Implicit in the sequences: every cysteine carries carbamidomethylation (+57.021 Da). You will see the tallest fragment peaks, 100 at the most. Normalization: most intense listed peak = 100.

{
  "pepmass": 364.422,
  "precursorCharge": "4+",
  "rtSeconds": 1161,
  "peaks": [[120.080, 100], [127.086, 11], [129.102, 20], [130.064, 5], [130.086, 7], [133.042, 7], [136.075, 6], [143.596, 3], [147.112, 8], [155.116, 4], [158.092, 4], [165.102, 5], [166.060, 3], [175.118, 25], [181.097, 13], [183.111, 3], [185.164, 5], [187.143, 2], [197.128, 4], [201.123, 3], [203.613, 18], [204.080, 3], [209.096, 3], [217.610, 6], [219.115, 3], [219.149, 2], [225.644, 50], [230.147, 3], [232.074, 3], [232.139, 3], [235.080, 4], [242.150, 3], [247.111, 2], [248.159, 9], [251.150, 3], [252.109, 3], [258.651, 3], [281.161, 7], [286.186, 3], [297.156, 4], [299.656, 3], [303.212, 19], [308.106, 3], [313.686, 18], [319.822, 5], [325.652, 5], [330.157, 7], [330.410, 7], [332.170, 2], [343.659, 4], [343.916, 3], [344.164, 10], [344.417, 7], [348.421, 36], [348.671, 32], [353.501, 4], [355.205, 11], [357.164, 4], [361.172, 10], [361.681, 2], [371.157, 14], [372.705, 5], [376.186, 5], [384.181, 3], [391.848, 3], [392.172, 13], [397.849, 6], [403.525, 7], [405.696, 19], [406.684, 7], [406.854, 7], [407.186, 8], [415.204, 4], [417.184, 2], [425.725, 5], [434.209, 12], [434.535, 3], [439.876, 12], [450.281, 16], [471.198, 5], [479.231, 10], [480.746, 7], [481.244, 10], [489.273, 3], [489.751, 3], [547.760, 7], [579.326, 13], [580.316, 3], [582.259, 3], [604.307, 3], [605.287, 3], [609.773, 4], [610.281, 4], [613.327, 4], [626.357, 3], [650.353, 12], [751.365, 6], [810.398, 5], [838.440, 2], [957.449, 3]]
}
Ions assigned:
ion	m/z
y1 +R	175.118
y2 +K	303.212
y3 +F	450.281
y3 2+	225.644
y4 +E	579.326
y5 +A	650.353
y6 +C	810.398
y6 2+	405.696
y7 +F	957.449
y7 2+	479.231
y7 3+	319.822
y8 2+ +H	547.760
y9 3+ +N	403.525
b2 +M[+15.9949]V	247.111
y1-NH3	158.092
y2-NH3	286.186
y2-NH3 2+	143.596
y4-H2O 2+	281.161
b2-CH4SO	183.111
b3-CH4SO	297.156
b4-CH4SO	434.209
a2	219.115
parent-CH4SO 4+	348.421
immonium F	120.080
immonium C(cam)	133.042
parent-CH4SO 4+ M+1	348.671
Likeliest peptide: M[+15.9949]VNHFCAEFKR
Chance of being right: 99%
Alternative assignments: -
Modified residues: oxidation on M1 | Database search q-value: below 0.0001 | Protein's organism: Caenorhabditis elegans | Residues the ladder does not order: M1-V2

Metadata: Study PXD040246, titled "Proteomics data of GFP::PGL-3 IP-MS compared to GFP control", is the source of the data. The sample was sourced from Caenorhabditis elegans. Experimental condition: material: embryos; treatment: heat stress (26 °C); extract: GFP-Trap immunoprecipitation. Proteolytic enzyme: trypsin. The instrument was Orbitrap Exploris 480, and the fragmentation method was HCD.